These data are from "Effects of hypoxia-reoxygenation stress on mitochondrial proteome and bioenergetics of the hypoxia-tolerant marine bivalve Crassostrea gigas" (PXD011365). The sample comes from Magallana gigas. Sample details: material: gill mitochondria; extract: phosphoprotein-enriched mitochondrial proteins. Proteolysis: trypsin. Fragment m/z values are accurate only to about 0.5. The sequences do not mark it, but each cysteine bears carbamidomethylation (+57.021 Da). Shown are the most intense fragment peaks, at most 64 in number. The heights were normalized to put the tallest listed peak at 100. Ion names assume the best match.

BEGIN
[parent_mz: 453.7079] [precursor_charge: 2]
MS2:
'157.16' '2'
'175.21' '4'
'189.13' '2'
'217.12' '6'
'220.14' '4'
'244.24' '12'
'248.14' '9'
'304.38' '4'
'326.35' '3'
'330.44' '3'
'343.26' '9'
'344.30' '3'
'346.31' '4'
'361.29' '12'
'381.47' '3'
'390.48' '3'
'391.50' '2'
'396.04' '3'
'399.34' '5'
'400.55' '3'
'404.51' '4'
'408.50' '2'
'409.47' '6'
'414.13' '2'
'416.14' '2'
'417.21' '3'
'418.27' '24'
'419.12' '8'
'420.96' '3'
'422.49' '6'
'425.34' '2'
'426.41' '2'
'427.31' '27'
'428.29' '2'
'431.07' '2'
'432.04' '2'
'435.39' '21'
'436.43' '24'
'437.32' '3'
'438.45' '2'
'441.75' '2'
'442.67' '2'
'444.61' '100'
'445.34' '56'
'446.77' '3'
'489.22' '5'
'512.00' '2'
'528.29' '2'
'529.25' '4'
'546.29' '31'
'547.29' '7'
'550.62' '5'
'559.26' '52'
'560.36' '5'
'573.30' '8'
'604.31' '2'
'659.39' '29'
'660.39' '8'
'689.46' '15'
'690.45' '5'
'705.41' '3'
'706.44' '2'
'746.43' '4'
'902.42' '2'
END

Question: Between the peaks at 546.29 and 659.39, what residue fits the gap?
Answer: That is a gap of 113.10, so it matches leucine or isoleucine (L/I) (residue mass 113.08).

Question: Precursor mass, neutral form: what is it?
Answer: From (m/z − 1.00728) × 2 we get 905.401 Da.

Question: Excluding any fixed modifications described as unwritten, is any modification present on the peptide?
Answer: No modification to report.

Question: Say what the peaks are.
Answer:
| m/z | ion |
|---|---|
| 157.16 | y1-H2O |
| 175.21 | y1 |
| 220.14 | a2 |
| 248.14 | b2 |
| 343.26 | b3-H2O |
| 361.29 | b3 |
| 418.27 | y3 |
| 419.12 | y3 M+1 |
| 444.61 | parent-H2O++ |
| 489.22 | b4 |
| 528.29 | y4-H2O |
| 529.25 | y4-NH3 |
| 546.29 | y4 |
| 547.29 | y4 M+1 |
| 659.39 | y5 |
| 660.39 | y5 M+1 |
| 746.43 | y6 |

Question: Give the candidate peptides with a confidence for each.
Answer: CSLQNER
P(correct): 99%